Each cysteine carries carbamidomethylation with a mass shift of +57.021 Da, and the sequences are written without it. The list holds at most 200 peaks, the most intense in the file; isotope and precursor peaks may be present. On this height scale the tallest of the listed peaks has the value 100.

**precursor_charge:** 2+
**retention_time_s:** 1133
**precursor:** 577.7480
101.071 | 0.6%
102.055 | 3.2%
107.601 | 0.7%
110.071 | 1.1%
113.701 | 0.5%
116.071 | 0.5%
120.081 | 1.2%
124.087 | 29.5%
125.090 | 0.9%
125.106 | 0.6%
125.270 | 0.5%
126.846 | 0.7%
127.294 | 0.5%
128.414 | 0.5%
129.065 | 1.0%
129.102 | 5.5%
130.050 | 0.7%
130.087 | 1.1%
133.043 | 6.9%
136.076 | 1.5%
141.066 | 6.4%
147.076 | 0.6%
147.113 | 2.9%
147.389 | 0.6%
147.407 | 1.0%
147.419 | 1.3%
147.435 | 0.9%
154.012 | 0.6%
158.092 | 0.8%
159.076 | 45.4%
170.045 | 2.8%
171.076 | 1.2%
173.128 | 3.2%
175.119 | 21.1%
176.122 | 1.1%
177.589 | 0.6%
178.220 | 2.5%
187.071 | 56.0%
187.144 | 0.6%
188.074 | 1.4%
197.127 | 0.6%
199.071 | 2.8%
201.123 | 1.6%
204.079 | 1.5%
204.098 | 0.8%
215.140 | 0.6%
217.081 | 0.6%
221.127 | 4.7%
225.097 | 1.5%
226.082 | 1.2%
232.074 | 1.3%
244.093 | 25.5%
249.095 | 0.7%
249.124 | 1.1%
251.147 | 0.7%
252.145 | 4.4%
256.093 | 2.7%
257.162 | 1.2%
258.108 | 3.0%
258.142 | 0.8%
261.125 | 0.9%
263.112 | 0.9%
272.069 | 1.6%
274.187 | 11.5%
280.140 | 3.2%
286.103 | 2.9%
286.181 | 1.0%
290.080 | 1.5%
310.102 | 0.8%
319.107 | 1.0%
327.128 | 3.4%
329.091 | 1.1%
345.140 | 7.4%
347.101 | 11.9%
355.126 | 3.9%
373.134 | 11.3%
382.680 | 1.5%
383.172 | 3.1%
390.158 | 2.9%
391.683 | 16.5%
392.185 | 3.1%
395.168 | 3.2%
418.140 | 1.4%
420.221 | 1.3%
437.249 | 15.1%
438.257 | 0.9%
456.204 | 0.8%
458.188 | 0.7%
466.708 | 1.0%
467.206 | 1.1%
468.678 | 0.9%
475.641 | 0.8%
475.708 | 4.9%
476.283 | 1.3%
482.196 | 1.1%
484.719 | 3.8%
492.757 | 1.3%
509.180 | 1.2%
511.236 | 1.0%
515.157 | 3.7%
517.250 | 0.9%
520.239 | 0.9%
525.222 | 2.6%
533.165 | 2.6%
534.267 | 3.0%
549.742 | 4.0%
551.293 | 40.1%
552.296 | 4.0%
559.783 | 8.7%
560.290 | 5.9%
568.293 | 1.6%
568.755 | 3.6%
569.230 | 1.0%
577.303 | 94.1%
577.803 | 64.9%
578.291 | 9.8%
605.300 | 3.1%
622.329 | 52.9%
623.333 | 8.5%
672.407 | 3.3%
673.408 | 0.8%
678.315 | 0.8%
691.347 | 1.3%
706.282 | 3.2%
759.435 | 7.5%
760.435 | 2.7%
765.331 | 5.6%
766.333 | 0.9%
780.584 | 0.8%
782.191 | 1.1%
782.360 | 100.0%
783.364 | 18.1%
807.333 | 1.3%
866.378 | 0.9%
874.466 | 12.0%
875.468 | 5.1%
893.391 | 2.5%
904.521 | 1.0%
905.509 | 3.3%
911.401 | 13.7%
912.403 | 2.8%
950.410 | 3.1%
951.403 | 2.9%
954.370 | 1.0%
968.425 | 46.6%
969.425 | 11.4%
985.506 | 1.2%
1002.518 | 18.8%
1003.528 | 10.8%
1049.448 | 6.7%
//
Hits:
- DAGECANYVR (99%)
Mods: only the fixed ones; Error: -0.7 ppm; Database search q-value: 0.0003; Neutral mass: 1153.481 Da; Stretches of unproven order: none
Interpreted peaks:
101.071 internal-AG-CO
102.055 immonium E
129.065 internal-AG
133.043 immonium C(cam)
136.076 immonium Y
158.092 y1-NH3
159.076 a2
175.119 y1
176.122 y1 M+1
187.071 b2
188.074 b2 M+1
204.079 internal-CA-CO
226.082 b3-H2O
232.074 internal-CA
244.093 b3
257.162 y2-NH3
258.108 internal-AGE
272.069 internal-EC-H2O
274.187 y2
290.080 internal-EC
329.091 internal-GEC-H2O
345.140 a4
347.101 internal-GEC
355.126 b4-H2O
373.134 b4
383.172 y6-NH3++
391.683 y6++
392.185 y6++ M+1
418.140 internal-AGEC
420.221 y3-NH3
437.249 y3
438.257 y3 M+1
456.204 y7++
475.708 y8-H2O++
484.719 y8++
509.180 internal-CANY
515.157 b5-H2O
520.239 y9++
533.165 b5
534.267 y4-NH3
551.293 y4
552.296 y4 M+1
569.230 prec-NH3++
605.300 y5-NH3
622.329 y5
623.333 y5 M+1
765.331 y6-NH3
766.333 y6-NH3 M+1
782.360 y6
783.364 y6 M+1
893.391 y7-H2O
911.401 y7
912.403 y7 M+1
950.410 y8-H2O
951.403 y8-H2O M+1
968.425 y8
969.425 y8 M+1

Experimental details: Sample conditions: run type: standard; material: synthetic tryptic peptide pool. How were the spectra acquired? On Orbitrap Fusion ETD, using HCD. Source: synthetic peptides.